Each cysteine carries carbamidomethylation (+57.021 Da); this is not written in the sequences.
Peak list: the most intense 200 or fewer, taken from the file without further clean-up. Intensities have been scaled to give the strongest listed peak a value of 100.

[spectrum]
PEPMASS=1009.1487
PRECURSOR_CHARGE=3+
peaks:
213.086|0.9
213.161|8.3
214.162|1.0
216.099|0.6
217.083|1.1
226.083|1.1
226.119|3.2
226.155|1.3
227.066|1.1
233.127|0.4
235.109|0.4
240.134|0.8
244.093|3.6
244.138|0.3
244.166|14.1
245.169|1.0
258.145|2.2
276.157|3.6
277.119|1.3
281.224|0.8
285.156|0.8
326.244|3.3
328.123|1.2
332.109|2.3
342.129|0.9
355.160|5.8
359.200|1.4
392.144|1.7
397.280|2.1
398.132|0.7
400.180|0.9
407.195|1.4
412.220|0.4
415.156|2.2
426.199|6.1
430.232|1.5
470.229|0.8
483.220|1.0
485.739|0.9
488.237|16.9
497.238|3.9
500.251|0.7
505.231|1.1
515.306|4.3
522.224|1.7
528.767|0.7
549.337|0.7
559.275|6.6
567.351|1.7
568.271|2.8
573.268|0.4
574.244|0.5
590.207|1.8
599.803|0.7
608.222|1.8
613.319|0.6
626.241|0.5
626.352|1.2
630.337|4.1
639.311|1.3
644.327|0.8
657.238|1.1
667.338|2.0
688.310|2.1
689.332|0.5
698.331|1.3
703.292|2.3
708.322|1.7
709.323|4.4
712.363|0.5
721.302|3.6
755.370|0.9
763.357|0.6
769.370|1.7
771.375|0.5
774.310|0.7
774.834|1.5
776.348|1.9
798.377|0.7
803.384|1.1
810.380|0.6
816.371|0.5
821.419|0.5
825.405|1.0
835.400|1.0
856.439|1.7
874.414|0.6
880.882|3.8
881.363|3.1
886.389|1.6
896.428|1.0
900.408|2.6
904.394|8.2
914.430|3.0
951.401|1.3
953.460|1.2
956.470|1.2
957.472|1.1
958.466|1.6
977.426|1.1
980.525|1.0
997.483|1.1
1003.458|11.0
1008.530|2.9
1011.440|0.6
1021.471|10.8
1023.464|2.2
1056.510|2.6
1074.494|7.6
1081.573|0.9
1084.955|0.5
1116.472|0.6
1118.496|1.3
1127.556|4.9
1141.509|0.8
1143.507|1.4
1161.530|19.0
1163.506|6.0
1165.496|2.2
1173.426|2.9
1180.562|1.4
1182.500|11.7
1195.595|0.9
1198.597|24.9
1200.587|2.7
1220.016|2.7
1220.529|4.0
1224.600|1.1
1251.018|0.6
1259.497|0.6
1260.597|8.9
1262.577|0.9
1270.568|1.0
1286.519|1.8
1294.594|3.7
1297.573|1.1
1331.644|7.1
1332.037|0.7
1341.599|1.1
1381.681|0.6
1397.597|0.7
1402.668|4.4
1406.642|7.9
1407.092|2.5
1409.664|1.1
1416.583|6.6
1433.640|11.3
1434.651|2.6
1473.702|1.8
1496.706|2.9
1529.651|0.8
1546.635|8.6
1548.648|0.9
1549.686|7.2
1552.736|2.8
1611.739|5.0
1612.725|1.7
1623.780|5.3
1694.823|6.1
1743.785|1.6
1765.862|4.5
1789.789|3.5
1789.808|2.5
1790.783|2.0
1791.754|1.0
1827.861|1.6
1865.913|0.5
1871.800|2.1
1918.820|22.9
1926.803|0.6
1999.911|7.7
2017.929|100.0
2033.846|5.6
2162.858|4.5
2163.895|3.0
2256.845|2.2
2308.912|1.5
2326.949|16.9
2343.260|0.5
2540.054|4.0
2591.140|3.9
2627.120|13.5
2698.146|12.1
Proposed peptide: KAETPVTEAEAAPQEAAAVSAVESEAPDEK [0.90]
Chemical formula: C127H205N33O52; Calculated mass: 3024.4411 Da; Share of listed intensity explained: 29%; Bond coverage: 19 of 29; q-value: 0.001; Observed mass: 3024.424 Da; Order not shown by the fragments: K1-T4, P5-V6, T7-E8, A9-E10, P13-Q14, E23-S24, P27-D28, E29-K30
Peak identities: int. AAP (240.134), y2-H2O (258.145), y2 (276.157), int. PDE (342.129), int. PQE (355.160), int. QEAA (400.180), b4-H2O (412.220), int. APQE (426.199), b4 (430.232), y4-H2O (470.229), y4 (488.237), int. PQEAA (497.238), b10++ (528.767), y5 (559.275), int. PQEAAA (568.271), b12++ (599.803), b6 (626.352), b13-H2O++ (639.311), y6 (688.310), b14++ (712.363), b16-H2O++ (803.384), b8 (856.439), b18-H2O++ (874.414), y8-H2O (886.389), y8 (904.394), y18++ (914.430), y9 (1003.458), b10 (1056.510), y10 (1074.494), b11 (1127.556), y23-NH3++ (1141.509), y11-H2O (1143.507), y11 (1161.530), b12-H2O (1180.562), b12 (1198.597), y12 (1260.597), y13 (1331.644), y14 (1402.668), y15 (1473.702), b15 (1552.736), b16 (1623.780), b17 (1694.823), b18 (1765.862), y18 (1827.861)

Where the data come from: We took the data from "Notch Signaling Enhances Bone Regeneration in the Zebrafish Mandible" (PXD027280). organism=Danio rerio. Experimental condition: material: regenerating mandible tissue. Proteins were subjected to digestion with trypsin. The spectra were recorded on Q Exactive HF. These are deconvoluted peaks, so an ion of higher charge, the precursor included, can appear at its 1+ m/z.